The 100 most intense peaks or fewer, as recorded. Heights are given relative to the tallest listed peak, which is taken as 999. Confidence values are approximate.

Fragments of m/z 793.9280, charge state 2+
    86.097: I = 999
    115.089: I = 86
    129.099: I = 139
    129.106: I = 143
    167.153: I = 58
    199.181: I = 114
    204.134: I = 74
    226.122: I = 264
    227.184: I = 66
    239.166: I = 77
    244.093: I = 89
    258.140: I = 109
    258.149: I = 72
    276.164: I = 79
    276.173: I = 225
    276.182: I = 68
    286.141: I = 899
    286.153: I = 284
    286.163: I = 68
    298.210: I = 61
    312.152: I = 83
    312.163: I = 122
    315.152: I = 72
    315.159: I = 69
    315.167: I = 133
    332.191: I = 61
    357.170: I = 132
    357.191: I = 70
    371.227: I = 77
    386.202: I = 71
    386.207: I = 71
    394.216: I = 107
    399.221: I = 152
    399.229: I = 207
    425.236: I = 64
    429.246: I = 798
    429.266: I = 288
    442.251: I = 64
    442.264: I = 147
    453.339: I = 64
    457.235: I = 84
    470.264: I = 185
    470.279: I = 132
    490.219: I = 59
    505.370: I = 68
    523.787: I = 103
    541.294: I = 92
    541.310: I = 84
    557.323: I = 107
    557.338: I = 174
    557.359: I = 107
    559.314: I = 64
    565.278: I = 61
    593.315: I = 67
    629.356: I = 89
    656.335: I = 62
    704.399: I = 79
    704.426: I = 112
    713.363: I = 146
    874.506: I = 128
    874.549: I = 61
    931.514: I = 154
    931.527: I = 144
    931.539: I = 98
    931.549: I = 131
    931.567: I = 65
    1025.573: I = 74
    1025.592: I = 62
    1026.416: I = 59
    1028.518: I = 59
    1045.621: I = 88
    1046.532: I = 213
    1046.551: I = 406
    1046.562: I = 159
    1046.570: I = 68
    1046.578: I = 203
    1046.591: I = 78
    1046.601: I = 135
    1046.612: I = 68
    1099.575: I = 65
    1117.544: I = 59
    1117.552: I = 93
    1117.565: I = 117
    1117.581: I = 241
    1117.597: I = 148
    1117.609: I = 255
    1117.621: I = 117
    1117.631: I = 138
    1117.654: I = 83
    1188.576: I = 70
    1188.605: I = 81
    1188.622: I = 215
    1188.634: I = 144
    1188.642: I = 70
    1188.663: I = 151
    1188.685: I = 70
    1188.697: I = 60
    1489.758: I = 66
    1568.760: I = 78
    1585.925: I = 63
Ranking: {"GDLLAAN[Deamidated]GGIFKPQGK": "secure"}
Monoisotopic mass: 1585.8464 Da; Precursor mass error: -3.1 ppm; Matched intensity: 37%; Bond coverage: 11 of 15; Species: Streptomyces globisporus
Explained peaks:
| m/z | ion |
|---|---|
| 86.097 | imm(L/I) |
| 286.141 | b3 |
| 429.246 | y4 |
| 470.264 | b5 |
| 557.338 | y5 |
| 1046.562 | y10 |
| 399.221 | b4 |
| 1117.597 | y11 |
| 442.264 | a5 |
| 1188.634 | y12 |
| 315.167 | y3-NH3 |
| 874.506 | y8 |
| 523.787 | y10 2+ |
| 931.539 | y9 |
| 541.294 | b6 |
| 244.093 | internal AN[Deamidated]G |
| 704.399 | y6 |
| 371.227 | a4 |
| 204.134 | y2 |
| 258.149 | a3 |
| 559.314 | y11 2+ |
| 656.335 | b7 |
| 332.191 | y3 |
| 298.210 | internal LLA |

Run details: The sample originates from Streptomyces globisporus. Sample conditions: material: mycelium; setting: rhizosphere isolate of wild medicinal plants; medium: ISP-4 broth; time: 3 days growth; extract: intracellular proteins, tryptic digest. Protease: trypsin. Source instrument: TripleTOF 5600.